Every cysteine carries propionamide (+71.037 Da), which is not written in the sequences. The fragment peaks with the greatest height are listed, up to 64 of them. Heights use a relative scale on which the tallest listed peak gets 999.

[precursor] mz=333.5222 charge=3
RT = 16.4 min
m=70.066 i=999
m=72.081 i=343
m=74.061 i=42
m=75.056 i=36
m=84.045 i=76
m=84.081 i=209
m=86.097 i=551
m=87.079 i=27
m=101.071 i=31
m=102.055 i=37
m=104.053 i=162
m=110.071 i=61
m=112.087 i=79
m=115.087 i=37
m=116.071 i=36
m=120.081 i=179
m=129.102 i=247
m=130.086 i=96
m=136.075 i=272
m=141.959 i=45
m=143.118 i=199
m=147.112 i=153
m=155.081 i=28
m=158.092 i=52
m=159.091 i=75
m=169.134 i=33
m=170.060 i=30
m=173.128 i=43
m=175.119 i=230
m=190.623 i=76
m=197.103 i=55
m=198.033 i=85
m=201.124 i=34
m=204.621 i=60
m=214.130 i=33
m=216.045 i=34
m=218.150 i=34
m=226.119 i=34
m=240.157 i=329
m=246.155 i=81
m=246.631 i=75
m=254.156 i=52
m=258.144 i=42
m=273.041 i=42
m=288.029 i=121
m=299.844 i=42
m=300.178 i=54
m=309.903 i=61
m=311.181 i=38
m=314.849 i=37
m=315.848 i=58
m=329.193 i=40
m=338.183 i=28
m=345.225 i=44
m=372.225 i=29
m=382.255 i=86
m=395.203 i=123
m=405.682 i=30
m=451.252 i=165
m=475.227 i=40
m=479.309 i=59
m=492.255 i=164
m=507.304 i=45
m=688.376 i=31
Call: PGRPVPGYR
Est. probability: 0.99
Mods: none
Elemental formula: C45H71N15O11
Theoretical neutral mass: 997.5457 Da
Bonds covered: 8 of 8
Protein match: Contactin-associated protein 1 (CNTNAP1, P78357)
Residues: 1065-1073
Species: Homo sapiens
Annotation:
70.066 → Imm-P
72.081 → Imm-V
112.087 → Imm-R-NH3
136.075 → Imm-Y
155.081 → b2
158.092 → y1-NH3
175.119 → y1
204.621 → b4++
214.130 → int(GR)
246.631 → y4++
254.156 → b5++
311.181 → b3
338.183 → y2
395.203 → y3
451.252 → y8++
475.227 → y4-NH3
479.309 → a5
492.255 → y4
507.304 → b5
688.376 → y6

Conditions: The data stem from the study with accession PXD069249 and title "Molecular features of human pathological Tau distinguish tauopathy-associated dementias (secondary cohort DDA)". Taxonomy: Homo sapiens. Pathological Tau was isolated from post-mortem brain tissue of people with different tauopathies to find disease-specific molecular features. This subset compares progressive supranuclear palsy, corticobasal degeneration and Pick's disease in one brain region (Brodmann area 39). The sample: material: brain tissue, Brodmann area 39; extract: sarkosyl-insoluble fraction; clinical group: progressive supranuclear palsy. For digestion, trypsin was used. Spectra from Q Exactive HF, fragmentation method HCD.